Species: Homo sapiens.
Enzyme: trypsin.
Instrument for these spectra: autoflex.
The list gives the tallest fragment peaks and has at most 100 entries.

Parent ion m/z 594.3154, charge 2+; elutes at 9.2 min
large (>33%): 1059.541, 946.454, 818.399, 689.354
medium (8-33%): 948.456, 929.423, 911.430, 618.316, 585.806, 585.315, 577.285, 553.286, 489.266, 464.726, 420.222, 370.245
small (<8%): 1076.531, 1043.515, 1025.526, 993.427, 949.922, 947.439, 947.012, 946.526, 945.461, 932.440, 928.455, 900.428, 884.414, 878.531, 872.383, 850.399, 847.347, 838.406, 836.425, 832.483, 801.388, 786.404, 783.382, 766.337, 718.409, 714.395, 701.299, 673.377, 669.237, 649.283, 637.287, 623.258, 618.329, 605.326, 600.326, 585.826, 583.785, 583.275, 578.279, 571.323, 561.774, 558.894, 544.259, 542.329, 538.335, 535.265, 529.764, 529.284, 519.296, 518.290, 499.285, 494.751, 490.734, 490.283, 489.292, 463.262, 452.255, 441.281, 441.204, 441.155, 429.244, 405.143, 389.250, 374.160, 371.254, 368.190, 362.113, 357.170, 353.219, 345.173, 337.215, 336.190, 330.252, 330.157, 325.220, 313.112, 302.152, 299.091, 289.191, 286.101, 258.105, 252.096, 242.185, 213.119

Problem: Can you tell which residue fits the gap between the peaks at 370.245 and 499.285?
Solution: That is a gap of 129.040, so it matches glutamate (E) (residue mass 129.043).

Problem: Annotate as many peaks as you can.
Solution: b2 (242.185), int(QE) (258.105), b3-17 (353.219), b3 (370.245), y8-18(2+) (464.726), b4 (499.285), parent-18(2+) (585.315), parent-17(2+) (585.806), y5 (618.316), y6 (689.354), b7 (786.404), y7 (818.399), b8 (900.428), y8-18 (928.455), y8-17 (929.423), y8 (946.454), y9 (1059.541)

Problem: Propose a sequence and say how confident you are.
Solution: KLQEAESNLR
Confidence in the match: 99%
Next best: none in contention
Another precursor seems to contribute: NQDLISENKK (2+), giving y3 (389.250), y4 (518.290), y5 (605.326), y6 (718.409)